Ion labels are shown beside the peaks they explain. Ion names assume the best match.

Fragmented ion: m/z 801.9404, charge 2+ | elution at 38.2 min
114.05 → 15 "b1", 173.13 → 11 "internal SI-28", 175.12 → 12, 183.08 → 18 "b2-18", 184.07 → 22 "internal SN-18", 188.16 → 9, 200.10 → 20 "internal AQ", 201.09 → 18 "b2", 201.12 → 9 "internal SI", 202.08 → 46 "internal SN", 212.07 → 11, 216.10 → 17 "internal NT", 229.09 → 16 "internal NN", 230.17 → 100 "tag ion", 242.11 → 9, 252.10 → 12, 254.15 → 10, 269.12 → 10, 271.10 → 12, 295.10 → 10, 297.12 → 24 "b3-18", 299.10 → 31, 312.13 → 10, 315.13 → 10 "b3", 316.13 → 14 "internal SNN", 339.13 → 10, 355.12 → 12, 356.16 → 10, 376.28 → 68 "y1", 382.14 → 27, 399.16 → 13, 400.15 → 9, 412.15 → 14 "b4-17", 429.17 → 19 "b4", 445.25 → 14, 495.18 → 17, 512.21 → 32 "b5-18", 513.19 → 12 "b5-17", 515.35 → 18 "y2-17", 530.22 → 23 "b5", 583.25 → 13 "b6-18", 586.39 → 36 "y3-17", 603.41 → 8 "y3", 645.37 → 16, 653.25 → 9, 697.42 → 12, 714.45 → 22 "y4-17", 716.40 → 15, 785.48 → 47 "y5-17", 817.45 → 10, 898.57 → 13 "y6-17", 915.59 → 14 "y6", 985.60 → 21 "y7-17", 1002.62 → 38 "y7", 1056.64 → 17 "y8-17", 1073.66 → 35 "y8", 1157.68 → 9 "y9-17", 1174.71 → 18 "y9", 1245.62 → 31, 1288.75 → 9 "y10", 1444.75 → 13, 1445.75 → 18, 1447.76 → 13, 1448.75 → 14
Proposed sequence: [Acetyl]-ASNNTASIAQARK[TMT6plex]
ID confidence: 99%
Runners-up: none close
Modified residues: acetylation on the N-terminus and a TMT 6/10/11-plex tag on K13
Chemical formula: C63[13C]4H116N21[15N]O23
Theoretical neutral mass: 1601.8688 Da
Precursor error: -1.6 ppm
Protein match: Guanine nucleotide-binding protein G(I)/G(S)/G(O) subunit gamma-2 (Gng2, P63213)
Taxon: Mus musculus

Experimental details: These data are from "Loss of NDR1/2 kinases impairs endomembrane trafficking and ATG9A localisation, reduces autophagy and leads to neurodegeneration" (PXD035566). The sample was sourced from Mus musculus. Recorded for this sample: strain: C57BL/6J background; material: hippocampus; time: postnatal day 20; extract: total proteome (phospho-enrichment flow-through), high-pH reversed-phase fraction; tmt mix: 5 control and 5 Ndr1/2 double knockout hippocampi; fraction: high-pH fraction 4. Cleavage enzyme: trypsin. Measured on Orbitrap Eclipse (HCD).